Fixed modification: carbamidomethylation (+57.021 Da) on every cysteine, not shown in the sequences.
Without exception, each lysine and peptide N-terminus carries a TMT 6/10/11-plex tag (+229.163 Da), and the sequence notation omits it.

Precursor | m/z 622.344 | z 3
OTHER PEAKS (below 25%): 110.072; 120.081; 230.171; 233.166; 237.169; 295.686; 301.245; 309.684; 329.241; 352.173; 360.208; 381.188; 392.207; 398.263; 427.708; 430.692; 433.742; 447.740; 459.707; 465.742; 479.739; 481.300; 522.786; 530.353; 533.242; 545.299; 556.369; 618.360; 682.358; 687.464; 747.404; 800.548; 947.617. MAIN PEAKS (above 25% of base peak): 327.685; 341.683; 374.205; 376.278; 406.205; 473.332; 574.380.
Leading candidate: VCM[Dioxidation]HEFIITPK (90%)
Mods: dioxidation on M3
Theoretical neutral mass: 1863.9993 Da
Intensity explained: 47%
Bonds covered: 7 of 10
From protein: Probable glycine dehydrogenase (decarboxylating) subunit 2 (gcvPB, B8FT30)
Residues: 378-388
Neutral mass: 1864.010 Da
Order taken from the database: C2-E5
Fragment matches: immonium H (110.07), immonium F (120.08), whole tag (230.17), y2^2 (237.17), a1 (301.25), b1 (329.24), y1 (376.28), b5^2 (459.71), y2 (473.33), b6^2 (533.24), y3-H2O (556.37), y3 (574.38), y4 (687.46), y5 (800.55), y6 (947.62)

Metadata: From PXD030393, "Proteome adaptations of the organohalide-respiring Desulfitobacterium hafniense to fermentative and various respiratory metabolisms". Organism: Desulfitobacterium hafniense DCB-2. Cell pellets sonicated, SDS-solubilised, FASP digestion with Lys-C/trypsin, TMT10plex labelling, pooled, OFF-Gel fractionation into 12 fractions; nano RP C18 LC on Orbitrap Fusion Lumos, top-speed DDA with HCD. Sample conditions: strain: DCB-2; material: cells; extract: OFF-Gel peptide fraction; fraction: 09. Proteins were subjected to digestion with trypsin. Fragmentation: HCD; instrument: Orbitrap Fusion Lumos.